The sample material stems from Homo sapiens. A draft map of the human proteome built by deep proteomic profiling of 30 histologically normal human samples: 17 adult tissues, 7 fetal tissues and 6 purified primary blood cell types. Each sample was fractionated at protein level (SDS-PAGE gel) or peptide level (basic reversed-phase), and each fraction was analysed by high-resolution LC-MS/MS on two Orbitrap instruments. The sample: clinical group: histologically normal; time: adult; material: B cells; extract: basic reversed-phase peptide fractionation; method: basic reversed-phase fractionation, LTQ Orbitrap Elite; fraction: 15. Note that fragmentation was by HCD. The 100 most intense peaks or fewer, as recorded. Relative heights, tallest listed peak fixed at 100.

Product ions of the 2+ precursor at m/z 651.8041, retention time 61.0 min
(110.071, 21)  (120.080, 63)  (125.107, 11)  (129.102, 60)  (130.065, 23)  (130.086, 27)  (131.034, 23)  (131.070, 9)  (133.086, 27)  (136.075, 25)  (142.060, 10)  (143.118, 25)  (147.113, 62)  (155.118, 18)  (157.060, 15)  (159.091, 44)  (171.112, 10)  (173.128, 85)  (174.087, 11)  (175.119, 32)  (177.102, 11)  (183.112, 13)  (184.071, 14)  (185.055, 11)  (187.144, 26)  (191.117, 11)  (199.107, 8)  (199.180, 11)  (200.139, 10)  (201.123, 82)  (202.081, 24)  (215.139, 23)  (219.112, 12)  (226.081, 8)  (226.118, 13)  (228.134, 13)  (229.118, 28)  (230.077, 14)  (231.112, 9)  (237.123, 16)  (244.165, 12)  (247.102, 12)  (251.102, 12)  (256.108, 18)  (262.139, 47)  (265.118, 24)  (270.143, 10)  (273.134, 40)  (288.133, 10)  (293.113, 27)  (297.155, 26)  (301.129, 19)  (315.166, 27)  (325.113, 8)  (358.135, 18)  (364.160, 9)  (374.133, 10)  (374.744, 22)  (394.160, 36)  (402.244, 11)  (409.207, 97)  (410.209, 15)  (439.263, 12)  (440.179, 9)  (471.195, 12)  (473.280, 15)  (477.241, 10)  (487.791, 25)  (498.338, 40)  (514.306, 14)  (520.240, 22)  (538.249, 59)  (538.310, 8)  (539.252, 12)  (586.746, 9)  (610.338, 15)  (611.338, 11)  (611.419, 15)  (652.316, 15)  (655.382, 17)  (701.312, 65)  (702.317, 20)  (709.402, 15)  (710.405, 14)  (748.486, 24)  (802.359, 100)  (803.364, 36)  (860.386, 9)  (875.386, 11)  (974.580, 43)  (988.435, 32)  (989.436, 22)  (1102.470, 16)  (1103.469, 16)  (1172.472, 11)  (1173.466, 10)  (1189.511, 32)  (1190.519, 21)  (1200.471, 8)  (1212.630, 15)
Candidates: {"LSNWTYEFDK": "99%"}
Modifications: none
Formula: C61H83N13O19
Calculated mass: 1301.5928 Da
Share of listed intensity explained: 58%
Backbone bonds with an ion: 9 of 9
Protein: SWI/SNF-related matrix-associated actin-dependent regulator of chromatin subfamily A member 2 (SMARCA2, P51531)
Residues whose order the peaks leave open: none
Fragment assignments: F immonium 120.080, y1-H2O 129.102, y1-NH3 130.086, Y immonium 136.075, y1 147.113, W immonium 159.091, a2 173.128, internal SN-CO 174.087, b2-H2O 183.112, internal SN-H2O 184.071, b2 201.123, internal SN 202.081, internal TY-CO 237.123, y2 262.139, internal TY 265.118, internal NW-CO 273.134, internal WT 288.133, internal YE 293.113, b3-H2O 297.155, internal NW 301.129, b3 315.166, internal TYE 394.160, y3 409.207, y3 M+1 410.209, internal YEF 440.179, y4-H2O 520.240, y4 538.249, y4 M+1 539.252, y9-NH3^2 586.746, y5 701.312, y5 M+1 702.317, y6 802.359, y6 M+1 803.364, y7 988.435, y7 M+1 989.436, y9 1189.511, y9 M+1 1190.519